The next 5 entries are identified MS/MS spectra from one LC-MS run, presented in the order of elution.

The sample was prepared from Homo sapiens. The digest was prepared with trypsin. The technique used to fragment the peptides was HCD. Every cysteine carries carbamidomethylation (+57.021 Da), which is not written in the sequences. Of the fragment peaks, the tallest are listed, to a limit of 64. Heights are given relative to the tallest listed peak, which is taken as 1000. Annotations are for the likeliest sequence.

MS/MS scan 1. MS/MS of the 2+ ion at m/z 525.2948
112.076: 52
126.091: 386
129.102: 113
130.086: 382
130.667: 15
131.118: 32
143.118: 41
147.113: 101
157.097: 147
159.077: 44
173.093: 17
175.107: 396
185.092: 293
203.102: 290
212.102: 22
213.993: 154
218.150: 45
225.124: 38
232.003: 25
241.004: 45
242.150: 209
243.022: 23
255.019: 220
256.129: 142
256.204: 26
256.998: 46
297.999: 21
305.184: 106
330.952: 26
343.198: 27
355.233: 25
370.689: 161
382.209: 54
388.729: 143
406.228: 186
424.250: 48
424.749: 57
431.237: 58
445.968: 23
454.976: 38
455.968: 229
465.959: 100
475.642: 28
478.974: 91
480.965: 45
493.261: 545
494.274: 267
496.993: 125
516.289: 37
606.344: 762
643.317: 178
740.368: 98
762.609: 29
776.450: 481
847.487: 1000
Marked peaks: y1 (147.113), y2 (218.150), y3 (305.184), y4 (406.228), y5 (493.261), y6 (606.344), y1-18 (129.102), y1-17 (130.086), precursor-18^2 (516.289)
First choice: N[+0.9840]SKLLSTSAK [high]
Calculated monoisotopic mass: 1048.5764 Da

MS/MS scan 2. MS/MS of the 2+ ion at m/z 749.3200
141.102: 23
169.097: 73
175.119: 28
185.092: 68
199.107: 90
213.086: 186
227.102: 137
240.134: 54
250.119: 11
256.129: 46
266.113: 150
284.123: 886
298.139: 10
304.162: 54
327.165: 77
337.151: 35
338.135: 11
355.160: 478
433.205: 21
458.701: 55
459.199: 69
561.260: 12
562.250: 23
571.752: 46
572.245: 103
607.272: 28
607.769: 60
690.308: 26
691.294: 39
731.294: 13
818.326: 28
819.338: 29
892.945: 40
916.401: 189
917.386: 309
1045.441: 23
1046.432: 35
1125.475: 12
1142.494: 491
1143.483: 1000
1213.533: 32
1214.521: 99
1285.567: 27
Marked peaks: y1 (175.119), y2 (304.162), y3 (433.205), y4 (562.250), y5 (691.294), y7 (917.386), y7^2 (459.199), y8 (1046.432), y9 (1143.483), y9^2 (572.245), y10 (1214.521), y10^2 (607.769), y11 (1285.567), b2 (213.086), b3 (284.123), b4 (355.160), y9-18 (1125.475), b3-18 (266.113), b4-18 (337.151), a2 (185.092), a3 (256.129), a4 (327.165), int. PA-28 (141.102), int. PA (169.097), int. PE-28 (199.107), int. PE (227.102), int. PAA (240.134), int. APE (298.139)
First choice: DPAAPEPEEQ[+0.9840]EER [high]
Calculated monoisotopic mass: 1496.6267 Da

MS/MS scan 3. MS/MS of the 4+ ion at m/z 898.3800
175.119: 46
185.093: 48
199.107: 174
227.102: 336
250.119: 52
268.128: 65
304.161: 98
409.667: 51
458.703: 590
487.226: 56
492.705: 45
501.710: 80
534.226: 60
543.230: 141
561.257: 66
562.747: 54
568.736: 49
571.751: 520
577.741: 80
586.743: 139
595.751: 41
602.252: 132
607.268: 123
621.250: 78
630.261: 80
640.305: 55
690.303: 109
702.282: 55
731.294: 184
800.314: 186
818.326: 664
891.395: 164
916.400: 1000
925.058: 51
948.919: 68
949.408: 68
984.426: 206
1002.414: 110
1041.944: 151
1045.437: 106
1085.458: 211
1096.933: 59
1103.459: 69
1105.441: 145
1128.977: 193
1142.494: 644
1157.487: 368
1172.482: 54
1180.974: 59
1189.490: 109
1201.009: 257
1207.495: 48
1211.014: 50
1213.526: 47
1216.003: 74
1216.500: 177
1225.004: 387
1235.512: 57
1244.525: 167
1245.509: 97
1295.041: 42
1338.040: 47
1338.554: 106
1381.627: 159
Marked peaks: y1 (175.119), y2 (304.161), y4 (561.257), y5 (690.303), y7 (916.400), y7^2 (458.703), y8 (1045.437), y9 (1142.494), y9^2 (571.751), y10 (1213.526), y10^2 (607.268), y12 (1381.627), y15^2 (891.395), y16^2 (948.919), y17^2 (984.426), y18^2 (1041.944), y19^2 (1085.458), y20^2 (1128.977), y21^2 (1157.487), y22^2 (1201.009), y23^2 (1244.525), y24^2 (1295.041), y25^2 (1338.554), y26^3 (925.058), b4 (487.226), b5 (602.252), b6 (731.294), b7 (818.326), b7^2 (409.667), b9 (1002.414), b9^2 (501.710), b10 (1103.459), b11^2 (595.751), b21^2 (1105.441), b23^2 (1189.490), b24^2 (1225.004), b26^2 (1338.040), y9-18^2 (562.747), y23-18^2 (1235.512), b7-18 (800.314), b9-18^2 (492.705), b10-18^2 (543.230), b11-18 (1172.482), b11-18^2 (586.743), b12-18^2 (630.261), b14-18^2 (702.282), b21-17^2 (1096.933), b23-17^2 (1180.974), b24-18^2 (1216.003), b24-17^2 (1216.500), int. SP (185.093), int. PE-28 (199.107), int. PE (227.102)
First choice: QRSDDESPSTSSGSSDADQ[+0.9840]RDPAAPEPEEQEER [fairly high]
Calculated monoisotopic mass: 3589.4797 Da

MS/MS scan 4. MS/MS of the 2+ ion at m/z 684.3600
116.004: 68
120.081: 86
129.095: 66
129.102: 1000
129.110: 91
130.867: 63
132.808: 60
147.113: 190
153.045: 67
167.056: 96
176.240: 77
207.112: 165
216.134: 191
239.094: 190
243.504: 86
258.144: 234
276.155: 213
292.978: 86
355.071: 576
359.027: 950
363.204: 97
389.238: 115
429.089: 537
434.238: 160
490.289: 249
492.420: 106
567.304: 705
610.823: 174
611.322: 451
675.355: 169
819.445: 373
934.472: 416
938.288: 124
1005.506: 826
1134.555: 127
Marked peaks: y1 (147.113), y2 (276.155), y3 (389.238), y4 (490.289), y7 (819.445), y8 (934.472), y9 (1005.506), y10^2 (567.304), y11^2 (610.823), b3 (363.204), b4 (434.238), y1-18 (129.102), y2-18 (258.144), a2 (207.112), precursor-18^2 (675.355), int. SK (216.134), imm F (120.081)
First choice: FSKADTIDTIEK [fairly high]
Calculated monoisotopic mass: 1366.6980 Da

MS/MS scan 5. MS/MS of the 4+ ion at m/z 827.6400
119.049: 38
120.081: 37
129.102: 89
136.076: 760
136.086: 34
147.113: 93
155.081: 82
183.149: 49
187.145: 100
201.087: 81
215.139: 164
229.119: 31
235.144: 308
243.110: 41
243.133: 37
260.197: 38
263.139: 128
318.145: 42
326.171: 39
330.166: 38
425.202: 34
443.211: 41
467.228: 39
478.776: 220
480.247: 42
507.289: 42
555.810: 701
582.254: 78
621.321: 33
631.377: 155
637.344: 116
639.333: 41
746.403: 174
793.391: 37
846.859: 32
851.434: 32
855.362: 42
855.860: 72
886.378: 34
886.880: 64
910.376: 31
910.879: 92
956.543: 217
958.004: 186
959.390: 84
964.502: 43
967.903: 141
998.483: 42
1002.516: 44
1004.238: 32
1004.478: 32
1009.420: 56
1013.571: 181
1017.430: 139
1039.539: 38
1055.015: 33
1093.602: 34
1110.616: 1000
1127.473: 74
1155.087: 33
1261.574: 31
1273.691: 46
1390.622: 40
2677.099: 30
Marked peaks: y1 (147.113), y2 (260.197), y3^2 (187.145), y6 (631.377), y7 (746.403), y9 (956.543), y9^2 (478.776), y10 (1013.571), y10^2 (507.289), y11 (1110.616), y11^2 (555.810), y12 (1273.691), y12^2 (637.344), b2 (263.139), b4 (467.228), b5 (582.254), b7 (855.362), b14^2 (846.859), b15^2 (910.879), b16^2 (967.903), b17^2 (1017.430), y1-18 (129.102), y11-17 (1093.602), b16-17^2 (959.390), a2 (235.144), int. PG (155.081), int. ID (229.119), int. QN (243.110), int. YPG (318.145), int. PID (326.171), int. PGPID (480.247), imm F (120.081), imm Y (136.076)
First choice: YVGFDSWDKYQMGDQNVYPGPIDNSGLLK with an M+1 precursor [fairly high]
Calculated monoisotopic mass: 3305.5339 Da